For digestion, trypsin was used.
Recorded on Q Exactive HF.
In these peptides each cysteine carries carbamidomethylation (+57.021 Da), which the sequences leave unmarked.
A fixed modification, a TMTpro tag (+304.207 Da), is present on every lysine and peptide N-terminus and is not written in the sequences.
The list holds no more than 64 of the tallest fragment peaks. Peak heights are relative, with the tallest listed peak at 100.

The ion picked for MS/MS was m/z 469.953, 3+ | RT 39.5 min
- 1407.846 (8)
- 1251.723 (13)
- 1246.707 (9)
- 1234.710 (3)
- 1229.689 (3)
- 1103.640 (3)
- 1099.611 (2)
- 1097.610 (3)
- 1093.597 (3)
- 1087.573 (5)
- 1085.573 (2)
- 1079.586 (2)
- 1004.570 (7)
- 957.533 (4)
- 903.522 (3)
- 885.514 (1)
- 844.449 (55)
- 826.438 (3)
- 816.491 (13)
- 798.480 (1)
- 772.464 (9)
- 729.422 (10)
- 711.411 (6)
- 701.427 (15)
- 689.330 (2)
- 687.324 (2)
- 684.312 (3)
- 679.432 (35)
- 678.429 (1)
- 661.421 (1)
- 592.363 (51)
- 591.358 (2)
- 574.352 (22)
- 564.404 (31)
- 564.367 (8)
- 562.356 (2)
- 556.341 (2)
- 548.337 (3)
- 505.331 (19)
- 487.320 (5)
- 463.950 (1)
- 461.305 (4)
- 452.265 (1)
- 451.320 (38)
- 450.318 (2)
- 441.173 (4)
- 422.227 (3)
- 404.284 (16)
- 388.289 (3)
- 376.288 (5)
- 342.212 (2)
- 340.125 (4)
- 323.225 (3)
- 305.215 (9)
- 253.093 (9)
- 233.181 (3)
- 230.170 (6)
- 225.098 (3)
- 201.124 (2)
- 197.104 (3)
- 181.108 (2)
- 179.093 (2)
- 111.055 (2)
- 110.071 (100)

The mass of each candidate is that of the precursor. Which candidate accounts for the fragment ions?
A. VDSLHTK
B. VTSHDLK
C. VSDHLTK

B fits best. b and y ion matches: 4 for A, 13 for B and 4 for C.

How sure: 99%
Assignments: {"110.07": "immonium H", "197.10": "internal-SH-28", "225.10": "internal-SH", "253.09": "internal-HD", "305.22": "cleaved tag", "340.13": "internal-SHD", "376.29": "a1", "404.28": "b1", "441.17": "internal-TSHD", "451.32": "y1", "452.27": "y5^2", "463.95": "p-18^3", "487.32": "b2-18", "505.33": "b2", "564.37": "a3", "564.40": "y2", "574.35": "b3-18", "592.36": "b3", "661.42": "y3-18", "679.43": "y3", "701.43": "a4", "711.41": "b4-18", "729.42": "b4", "798.48": "y4-18", "816.49": "y4", "826.44": "b5-18", "844.45": "b5", "885.51": "y5-18", "903.52": "y5", "957.53": "b6", "1004.57": "y6", "1407.85": "p"}